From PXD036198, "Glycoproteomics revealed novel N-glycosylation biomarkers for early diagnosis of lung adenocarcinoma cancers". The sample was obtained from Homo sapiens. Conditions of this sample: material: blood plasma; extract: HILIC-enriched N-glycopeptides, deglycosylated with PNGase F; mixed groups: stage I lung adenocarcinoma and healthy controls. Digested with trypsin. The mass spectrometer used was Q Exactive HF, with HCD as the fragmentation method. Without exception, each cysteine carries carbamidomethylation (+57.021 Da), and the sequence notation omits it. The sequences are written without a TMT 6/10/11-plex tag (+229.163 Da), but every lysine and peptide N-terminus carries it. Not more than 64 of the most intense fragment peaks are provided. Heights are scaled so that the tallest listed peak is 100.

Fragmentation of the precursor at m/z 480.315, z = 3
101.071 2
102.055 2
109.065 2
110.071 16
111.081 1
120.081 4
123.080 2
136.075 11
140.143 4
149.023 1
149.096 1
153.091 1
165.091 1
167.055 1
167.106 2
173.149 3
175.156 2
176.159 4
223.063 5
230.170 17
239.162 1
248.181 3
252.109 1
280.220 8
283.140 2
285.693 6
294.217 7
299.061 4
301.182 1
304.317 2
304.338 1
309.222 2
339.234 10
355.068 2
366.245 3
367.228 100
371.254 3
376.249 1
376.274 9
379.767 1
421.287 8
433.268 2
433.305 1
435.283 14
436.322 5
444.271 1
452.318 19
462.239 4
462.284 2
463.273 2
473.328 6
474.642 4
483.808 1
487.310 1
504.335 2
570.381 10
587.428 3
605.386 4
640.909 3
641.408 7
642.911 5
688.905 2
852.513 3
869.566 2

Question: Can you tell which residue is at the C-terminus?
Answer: That is lysine (K).

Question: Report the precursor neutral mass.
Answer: Neutral mass: 1437.923 Da; formula: (m/z − 1.00728) × 3.

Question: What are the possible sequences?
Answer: {"KPGQPPK": "95%"}

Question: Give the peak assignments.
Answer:
  376.27 y1
  473.33 y2
  570.38 y3
  285.69 y3++
  852.51 y6
  587.43 b1
  294.22 b1++
  371.25 b3++
  869.57 b4
  435.28 b4++
  483.81 b5++
  474.64 precursor-NH3+++
  101.07 imm(Q)
  230.17 tag ion

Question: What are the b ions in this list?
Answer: b1, b3, b4 and b5.

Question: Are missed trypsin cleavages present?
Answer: Zero.